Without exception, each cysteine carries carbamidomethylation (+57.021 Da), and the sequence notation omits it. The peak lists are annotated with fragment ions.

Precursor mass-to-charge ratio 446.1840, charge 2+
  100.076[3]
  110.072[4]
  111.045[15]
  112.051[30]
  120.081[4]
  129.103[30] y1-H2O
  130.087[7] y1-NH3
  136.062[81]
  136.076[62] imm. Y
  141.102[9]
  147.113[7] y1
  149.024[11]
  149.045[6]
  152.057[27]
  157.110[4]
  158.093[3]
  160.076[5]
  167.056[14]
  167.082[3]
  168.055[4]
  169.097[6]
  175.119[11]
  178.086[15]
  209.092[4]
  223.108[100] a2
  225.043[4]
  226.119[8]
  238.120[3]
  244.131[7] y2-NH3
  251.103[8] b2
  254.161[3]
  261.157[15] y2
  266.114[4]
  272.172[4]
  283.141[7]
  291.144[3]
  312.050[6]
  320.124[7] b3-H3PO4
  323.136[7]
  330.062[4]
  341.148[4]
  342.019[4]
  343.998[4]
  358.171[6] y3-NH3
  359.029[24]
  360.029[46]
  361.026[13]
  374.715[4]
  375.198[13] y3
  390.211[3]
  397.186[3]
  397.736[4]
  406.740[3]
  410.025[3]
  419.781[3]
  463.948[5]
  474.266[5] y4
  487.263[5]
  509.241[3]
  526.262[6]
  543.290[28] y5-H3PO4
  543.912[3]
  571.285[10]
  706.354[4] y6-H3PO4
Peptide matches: {"SYS(ph)VNNK": "98%"}
Modified residues: phosphorylation on S3; Bonds covered: 5 of 6; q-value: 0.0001; Precursor neutral mass: 890.353 Da; Order taken from the database: S1-Y2

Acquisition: The sample was obtained from Neurospora crassa. Sample conditions: strain: FGSC 2489; genotype: wild type; medium: Vogel's salts, pre-grown on 2% sucrose; treatment: cellobiose; dose: 0.5%; time: 2 minute; extract: IMAC phosphopeptide enrichment. The peptides come from proteins digested with trypsin. The instrument was Q Exactive.